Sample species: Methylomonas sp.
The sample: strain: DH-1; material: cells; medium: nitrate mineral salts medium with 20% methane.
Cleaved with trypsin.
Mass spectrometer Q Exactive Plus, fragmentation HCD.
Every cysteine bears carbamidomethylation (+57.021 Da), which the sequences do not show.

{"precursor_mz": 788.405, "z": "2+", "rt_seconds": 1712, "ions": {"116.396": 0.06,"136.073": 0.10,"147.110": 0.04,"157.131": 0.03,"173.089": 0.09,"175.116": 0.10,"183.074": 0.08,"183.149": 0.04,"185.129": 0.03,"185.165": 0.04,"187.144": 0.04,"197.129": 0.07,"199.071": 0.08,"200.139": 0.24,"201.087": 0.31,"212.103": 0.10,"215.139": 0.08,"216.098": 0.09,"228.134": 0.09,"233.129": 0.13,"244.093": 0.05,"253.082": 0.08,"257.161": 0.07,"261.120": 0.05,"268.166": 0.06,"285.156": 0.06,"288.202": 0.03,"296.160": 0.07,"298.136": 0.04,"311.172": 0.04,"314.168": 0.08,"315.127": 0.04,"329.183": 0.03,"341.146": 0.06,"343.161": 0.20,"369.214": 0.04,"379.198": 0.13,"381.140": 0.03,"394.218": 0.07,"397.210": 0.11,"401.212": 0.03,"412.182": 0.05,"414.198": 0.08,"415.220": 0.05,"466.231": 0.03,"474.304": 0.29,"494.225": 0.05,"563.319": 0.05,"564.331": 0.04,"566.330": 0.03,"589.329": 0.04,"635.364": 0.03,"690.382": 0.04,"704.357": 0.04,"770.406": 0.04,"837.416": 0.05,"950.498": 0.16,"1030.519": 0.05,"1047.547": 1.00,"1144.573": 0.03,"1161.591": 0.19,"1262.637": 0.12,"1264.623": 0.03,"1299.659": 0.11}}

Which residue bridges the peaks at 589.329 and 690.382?
The step is 101.053; threonine (T) has residue mass 101.048 and matches it.

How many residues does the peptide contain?
The peptide has 14 residues.

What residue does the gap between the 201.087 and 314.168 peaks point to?
The peaks are 113.081 apart, matching leucine or isoleucine (L/I) with residue mass 113.084.

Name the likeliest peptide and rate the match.
1. EALTNPYPTDSVLR [almost certain]

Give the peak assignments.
[(136.073, "Y immonium"), (173.089, "a2"), (175.116, "y1"), (183.074, "b2-H2O"), (185.129, "internal AL"), (187.144, "internal LT-CO"), (197.129, "internal LT-H2O"), (201.087, "b2"), (212.103, "internal NP"), (215.139, "internal LT"), (216.098, "internal TN"), (288.202, "y2"), (296.160, "b3-H2O"), (311.172, "internal LTN-H2O"), (314.168, "b3"), (329.183, "internal LTN"), (394.218, "y7++"), (397.210, "b4-H2O"), (415.220, "b4"), (474.304, "y4"), (589.329, "y5"), (690.382, "y6"), (770.406, "y7-NH3"), (950.498, "y8"), (1030.519, "y9-NH3"), (1047.547, "y9"), (1144.573, "y10-NH3"), (1161.591, "y10"), (1262.637, "y11")]

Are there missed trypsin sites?
The peptide contains none.

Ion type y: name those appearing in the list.
y1, y2, y4, y5, y6, y7, y8, y9, y10 and y11.

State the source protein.
Uncharacterized protein (A1507_09015, A0A177NKT2, Methylomonas koyamae), residues 110 to 123.